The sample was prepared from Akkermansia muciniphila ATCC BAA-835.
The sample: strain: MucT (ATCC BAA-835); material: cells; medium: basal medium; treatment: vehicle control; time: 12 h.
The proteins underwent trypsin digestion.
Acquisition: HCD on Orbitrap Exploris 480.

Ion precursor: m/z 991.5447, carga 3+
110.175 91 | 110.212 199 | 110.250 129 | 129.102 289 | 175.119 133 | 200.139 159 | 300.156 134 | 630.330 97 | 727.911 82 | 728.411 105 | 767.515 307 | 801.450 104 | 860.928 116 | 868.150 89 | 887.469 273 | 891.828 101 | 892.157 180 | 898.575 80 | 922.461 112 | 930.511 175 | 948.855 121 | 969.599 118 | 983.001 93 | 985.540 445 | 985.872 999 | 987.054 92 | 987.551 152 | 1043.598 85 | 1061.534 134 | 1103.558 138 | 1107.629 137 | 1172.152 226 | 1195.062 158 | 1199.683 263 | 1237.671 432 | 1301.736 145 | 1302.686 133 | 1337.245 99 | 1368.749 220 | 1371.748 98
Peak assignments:
ion	m/z
y1 +R	175.119
y7	767.515
y9 +AM	969.599
y11 +TE	1199.683
y13 +GD	1371.748
y17++	930.511
y18++ +L	987.054
y19++ +I	1043.598
y20++ +Q	1107.629
y21++ +E	1172.152
y22++ +M	1237.671
y23++ +K	1301.736
y24++ +A	1337.245
y24+++	891.828
b3 +EGI	300.156
b6 +AKM	630.330
b13++	727.911
b14++ +F	801.450
b16++ +GD	887.469
b20++	1103.558
p-H2O+++	985.540
p-NH3+++	985.872
int AK	200.139
b13++ iso1	728.411
y24+++ iso1	892.157
y18++ iso1	987.551
Best match: EGIAKMEQILGRKFGDTEAMPLLVAVR
Reliability: firm, 99%
Mass error: +4.6 ppm
Share of listed intensity explained: 73%
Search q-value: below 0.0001
Species: Akkermansia muciniphila
Measured neutral mass: 2971.612 Da
Residues whose order the peaks leave open: E1-I3, G11-K13, G15-D16, T17-E18, A19-M20, P21-V26